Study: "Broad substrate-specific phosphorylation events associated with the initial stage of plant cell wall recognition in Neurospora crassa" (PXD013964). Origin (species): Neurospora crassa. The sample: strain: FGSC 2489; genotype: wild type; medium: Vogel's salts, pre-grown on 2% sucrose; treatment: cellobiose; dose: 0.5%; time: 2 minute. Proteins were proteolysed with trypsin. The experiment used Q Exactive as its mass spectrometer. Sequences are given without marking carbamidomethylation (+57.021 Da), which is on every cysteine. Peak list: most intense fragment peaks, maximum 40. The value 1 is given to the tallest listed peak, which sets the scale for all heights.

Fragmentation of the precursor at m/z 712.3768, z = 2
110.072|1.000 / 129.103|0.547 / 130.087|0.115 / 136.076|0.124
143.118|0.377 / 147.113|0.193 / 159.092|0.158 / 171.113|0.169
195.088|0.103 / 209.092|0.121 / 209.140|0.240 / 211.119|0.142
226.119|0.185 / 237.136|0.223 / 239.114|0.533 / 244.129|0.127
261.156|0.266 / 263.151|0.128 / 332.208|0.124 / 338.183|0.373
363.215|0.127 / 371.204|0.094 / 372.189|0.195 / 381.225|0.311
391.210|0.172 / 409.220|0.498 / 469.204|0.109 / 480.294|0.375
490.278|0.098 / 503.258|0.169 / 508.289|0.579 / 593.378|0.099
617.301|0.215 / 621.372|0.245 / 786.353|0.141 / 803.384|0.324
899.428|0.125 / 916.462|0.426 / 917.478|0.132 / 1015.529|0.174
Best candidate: GITHVIWNNQNK (confident)
Mods: none; Mass error: +1.6 ppm; Share of listed intensity explained: 87%; Protein's organism: Neurospora crassa; Measured neutral mass: 1422.739 Da; Order not shown by the fragments: G1-I2, T3-H4, N9-Q10
Ion assignments:
| m/z | ion |
|---|---|
| 110.07 | imm. H |
| 129.10 | y1-H2O |
| 130.09 | y1-NH3 |
| 143.12 | a2 |
| 147.11 | y1 |
| 159.09 | imm. W |
| 171.11 | b2 |
| 209.14 | internal HV-CO |
| 211.12 | internal TH-CO |
| 237.14 | internal HV |
| 239.11 | internal TH |
| 244.13 | y2-NH3 |
| 261.16 | y2 |
| 338.18 | internal THV |
| 371.20 | y3-H2O |
| 372.19 | y3-NH3 |
| 381.23 | a4 |
| 391.21 | b4-H2O |
| 409.22 | b4 |
| 480.29 | a5 |
| 490.28 | b5-H2O |
| 503.26 | y4 |
| 508.29 | b5 |
| 593.38 | a6 |
| 617.30 | y5 |
| 621.37 | b6 |
| 786.35 | y6-NH3 |
| 803.38 | y6 |
| 916.46 | y7 |
| 1015.53 | y8 |